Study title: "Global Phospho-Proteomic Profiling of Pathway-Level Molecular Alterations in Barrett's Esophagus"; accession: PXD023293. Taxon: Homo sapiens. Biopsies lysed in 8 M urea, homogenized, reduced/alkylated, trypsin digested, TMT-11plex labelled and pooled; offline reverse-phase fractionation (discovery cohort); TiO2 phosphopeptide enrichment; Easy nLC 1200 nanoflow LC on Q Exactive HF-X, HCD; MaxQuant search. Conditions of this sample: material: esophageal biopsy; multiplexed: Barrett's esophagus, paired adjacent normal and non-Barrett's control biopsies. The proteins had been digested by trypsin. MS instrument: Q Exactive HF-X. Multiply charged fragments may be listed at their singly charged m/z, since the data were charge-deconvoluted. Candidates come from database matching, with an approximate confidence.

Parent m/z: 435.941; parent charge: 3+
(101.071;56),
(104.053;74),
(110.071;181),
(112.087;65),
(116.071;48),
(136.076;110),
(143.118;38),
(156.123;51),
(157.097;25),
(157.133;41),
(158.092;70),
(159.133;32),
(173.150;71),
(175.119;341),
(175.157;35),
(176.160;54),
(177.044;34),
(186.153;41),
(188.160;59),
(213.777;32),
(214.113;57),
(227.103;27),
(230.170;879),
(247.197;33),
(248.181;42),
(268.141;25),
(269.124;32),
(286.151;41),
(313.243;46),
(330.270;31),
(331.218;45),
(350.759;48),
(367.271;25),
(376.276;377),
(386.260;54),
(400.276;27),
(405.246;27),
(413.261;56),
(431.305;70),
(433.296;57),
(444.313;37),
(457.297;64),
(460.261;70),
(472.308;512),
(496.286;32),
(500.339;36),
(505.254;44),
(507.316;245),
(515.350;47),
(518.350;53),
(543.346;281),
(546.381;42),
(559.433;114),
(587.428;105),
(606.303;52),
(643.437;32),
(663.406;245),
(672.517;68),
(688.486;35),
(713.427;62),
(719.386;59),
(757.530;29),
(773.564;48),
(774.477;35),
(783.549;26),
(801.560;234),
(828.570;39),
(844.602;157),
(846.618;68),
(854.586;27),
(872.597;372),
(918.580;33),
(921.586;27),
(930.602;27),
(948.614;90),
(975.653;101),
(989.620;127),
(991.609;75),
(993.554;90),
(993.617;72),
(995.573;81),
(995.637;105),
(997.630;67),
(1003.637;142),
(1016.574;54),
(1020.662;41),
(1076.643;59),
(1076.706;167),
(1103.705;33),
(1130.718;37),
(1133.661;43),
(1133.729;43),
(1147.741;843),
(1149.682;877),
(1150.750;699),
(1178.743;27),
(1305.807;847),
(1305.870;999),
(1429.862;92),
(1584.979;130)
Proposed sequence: (tmt)-K(tmt)LTAMQR
Confidence: high
Modified residues: a TMT 6/10/11-plex tag on the N-terminus and a TMT 6/10/11-plex tag on K1 | Chemical formula: C51[13C]8H106N14[15N]2O14S | Calculated monoisotopic mass: 1304.8004 Da | Cleavages seen: 6 of 6 | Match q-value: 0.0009 | Protein: Calcium uptake protein 1, mitochondrial (MICU1, Q9BPX6) | Protein positions: 341-347 | Protein's organism: Homo sapiens | Measured neutral mass: 1304.801 Da
Peak labels: 101.07: Q immonium | 104.05: M immonium | 112.09: R-NH3 immonium | 158.09: y1-NH3 | 175.12: y1 | 230.17: intact tag | 286.15: y2-NH3 | 350.76: b2^2 | 505.25: y4 | 559.43: a1 | 587.43: b1 | 606.30: y5 | 672.52: a2 | 719.39: y6 | 773.56: a3 | 783.55: b3-H2O | 801.56: b3 | 844.60: a4 | 854.59: b4-H2O | 872.60: b4 | 1003.64: b5 | 1305.81: precursor